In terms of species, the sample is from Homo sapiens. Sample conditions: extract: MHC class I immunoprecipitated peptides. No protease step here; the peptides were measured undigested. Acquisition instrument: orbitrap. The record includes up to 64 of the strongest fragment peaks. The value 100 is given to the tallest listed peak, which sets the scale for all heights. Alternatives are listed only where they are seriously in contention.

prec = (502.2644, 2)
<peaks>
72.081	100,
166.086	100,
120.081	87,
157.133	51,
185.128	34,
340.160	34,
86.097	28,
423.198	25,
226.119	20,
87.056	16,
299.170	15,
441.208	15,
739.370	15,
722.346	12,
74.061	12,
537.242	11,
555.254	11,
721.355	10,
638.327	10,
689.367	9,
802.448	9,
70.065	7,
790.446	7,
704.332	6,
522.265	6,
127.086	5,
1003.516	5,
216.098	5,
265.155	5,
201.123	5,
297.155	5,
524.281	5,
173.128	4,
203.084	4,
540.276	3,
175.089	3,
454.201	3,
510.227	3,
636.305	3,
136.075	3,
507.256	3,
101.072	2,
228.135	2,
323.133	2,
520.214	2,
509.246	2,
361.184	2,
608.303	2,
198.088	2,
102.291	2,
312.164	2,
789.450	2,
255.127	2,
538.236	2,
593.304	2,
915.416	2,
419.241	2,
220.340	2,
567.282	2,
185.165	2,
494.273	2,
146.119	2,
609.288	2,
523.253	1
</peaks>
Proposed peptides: {"ALNPQNTVF": "99%"}
PTMs: none; Elemental formula: C45H70N12O14; Calculated mass: 1002.5134 Da; Error: +0.8 ppm; Backbone bonds with an ion: 7 of 8; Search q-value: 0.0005; From protein: Heat shock 70 kDa protein 1A (HSPA1A, P0DMV8); Protein positions: 60-68; Protein's organism: Homo sapiens; Residues whose order the peaks leave open: A1-L2
Fragment annotation: 166.086 (y1), 265.155 (y2), 608.303 (y5), 185.128 (b2), 299.170 (b3), 524.281 (b5), 638.327 (b6), 739.370 (b7), 507.256 (b5-NH3), 721.355 (b7-H2O), 722.346 (b7-NH3), 157.133 (a2), 1003.516 (parent), 173.128 (internal-TV-CO), 198.088 (internal-NT-H2O), 201.123 (internal-TV), 216.098 (internal-NT), 226.119 (internal-PQ), 228.135 (internal-LN), 340.160 (internal-NPQ), 441.208 (internal-PQNT), 454.201 (internal-NPQN), 540.276 (internal-PQNTV), 70.065 (immonium P), 72.081 (immonium V), 74.061 (immonium T), 86.097 (immonium L/I), 87.056 (immonium N), 101.072 (immonium Q), 120.081 (immonium F)